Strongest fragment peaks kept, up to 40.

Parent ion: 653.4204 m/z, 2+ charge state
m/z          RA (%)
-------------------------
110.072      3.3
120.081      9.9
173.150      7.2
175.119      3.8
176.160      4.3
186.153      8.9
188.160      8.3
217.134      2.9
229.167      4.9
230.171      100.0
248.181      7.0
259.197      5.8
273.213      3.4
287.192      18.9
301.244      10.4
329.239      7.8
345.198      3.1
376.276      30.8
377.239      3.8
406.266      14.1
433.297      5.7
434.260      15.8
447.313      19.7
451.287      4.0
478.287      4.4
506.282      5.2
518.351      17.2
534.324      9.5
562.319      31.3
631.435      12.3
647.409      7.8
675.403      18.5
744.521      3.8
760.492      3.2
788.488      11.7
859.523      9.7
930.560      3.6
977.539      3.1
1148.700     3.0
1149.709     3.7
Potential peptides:
* (+229.16)-GFQLLAAK(+229.16) - confident
Modified residues: a TMT 6/10/11-plex tag on the N-terminus and a TMT 6/10/11-plex tag on K8
Elemental formula: C56[13C]8H106N12[15N]2O14
Monoisotopic mass: 1304.8222 Da
Error: +3.1 ppm
Bond coverage: 7 of 7
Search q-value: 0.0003
Observed mass: 1304.826 Da
Stretches of unproven order: none
Fragment assignments:
- tag ion, 230.17
- b3, 562.32
- y1, 376.28
- y2, 447.31
- b1, 287.19
- b4, 675.40
- y3, 518.35
- b2, 434.26
- a2, 406.27
- y4, 631.44
- b5, 788.49
- Imm-F, 120.08
- b6, 859.52
- a3, 534.32
- a4, 647.41
- a1, 259.20
- y5, 744.52
- b7, 930.56
- a5, 760.49

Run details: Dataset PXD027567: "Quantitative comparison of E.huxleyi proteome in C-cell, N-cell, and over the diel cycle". organism=Emiliania huxleyi. The protein sample was treated with trypsin for digestion. Instrument and fragmentation method: Q Exactive HF, HCD.